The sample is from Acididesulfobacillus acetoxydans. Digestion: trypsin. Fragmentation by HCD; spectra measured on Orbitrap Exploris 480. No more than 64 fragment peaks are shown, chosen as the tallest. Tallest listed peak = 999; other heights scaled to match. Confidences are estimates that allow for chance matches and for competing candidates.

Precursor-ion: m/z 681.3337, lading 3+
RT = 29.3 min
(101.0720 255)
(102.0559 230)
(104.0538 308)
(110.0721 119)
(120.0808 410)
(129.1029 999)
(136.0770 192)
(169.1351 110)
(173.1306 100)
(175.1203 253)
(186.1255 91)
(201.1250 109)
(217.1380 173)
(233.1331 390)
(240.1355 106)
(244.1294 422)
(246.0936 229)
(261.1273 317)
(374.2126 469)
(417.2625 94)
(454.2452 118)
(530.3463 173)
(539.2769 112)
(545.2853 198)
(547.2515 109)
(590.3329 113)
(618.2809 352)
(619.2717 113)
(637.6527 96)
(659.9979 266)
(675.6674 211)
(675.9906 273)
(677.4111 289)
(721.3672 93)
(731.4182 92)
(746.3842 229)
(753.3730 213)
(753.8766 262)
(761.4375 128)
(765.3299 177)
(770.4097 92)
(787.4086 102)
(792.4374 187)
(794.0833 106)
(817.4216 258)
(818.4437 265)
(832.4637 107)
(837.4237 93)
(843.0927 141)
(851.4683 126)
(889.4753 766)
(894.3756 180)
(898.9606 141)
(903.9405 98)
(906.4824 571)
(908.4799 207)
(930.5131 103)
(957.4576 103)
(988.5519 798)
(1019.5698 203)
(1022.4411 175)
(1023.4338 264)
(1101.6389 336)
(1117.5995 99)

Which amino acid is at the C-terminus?
The residue is arginine (R).

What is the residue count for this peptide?
17 residues long.

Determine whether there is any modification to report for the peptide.
Yes, oxidation on M9.

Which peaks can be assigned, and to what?
ion	m/z
y1+ +R	175.1203
y4+ +ENE	547.2515
y6+ +KA	746.3842
y7+ +A	817.4216
y8+ +L	930.5131
y9++ +M(ox)	539.2769
y13++	753.3730
y14+++ +K	545.2853
y15++ +Y	898.9606
y16+++ +N	637.6527
b2+ +MN	246.0936
parent-CH4SO+++	659.9979
imm(E)	102.0559
imm(M)	104.0538
imm(Y)	136.0770
y13++ 13C	753.8766

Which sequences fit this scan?
- MNYKDIAEM(ox)LAKAENER | confident
Probable co-eluting peptide: KENMDFEQINDFLNKR (3+), giving y3+ 417.2625, y4+ 530.3463, y5+ 677.4111, b6+ 765.3299, y6+ 792.4374, b7+ 894.3756, y7+ 906.4824, y8+ 1019.5698